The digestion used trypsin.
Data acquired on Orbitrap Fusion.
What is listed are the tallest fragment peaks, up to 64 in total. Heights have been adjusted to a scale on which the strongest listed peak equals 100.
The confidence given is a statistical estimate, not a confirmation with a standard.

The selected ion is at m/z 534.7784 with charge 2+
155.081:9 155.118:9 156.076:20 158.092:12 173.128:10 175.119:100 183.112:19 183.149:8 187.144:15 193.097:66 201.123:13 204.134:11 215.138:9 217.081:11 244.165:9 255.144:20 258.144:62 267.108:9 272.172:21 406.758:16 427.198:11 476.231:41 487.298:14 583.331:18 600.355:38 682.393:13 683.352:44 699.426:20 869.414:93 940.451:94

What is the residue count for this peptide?
The peptide has 9 residues.

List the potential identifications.
KAGEFYTPR, probability 0.99

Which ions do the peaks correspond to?
175.119 = y1 | 272.172 = y2 | 683.352 = y5 | 869.414 = y7 | 940.451 = y8 | 158.092 = y1-17 | 255.144 = y2-17 | 183.112 = b2-17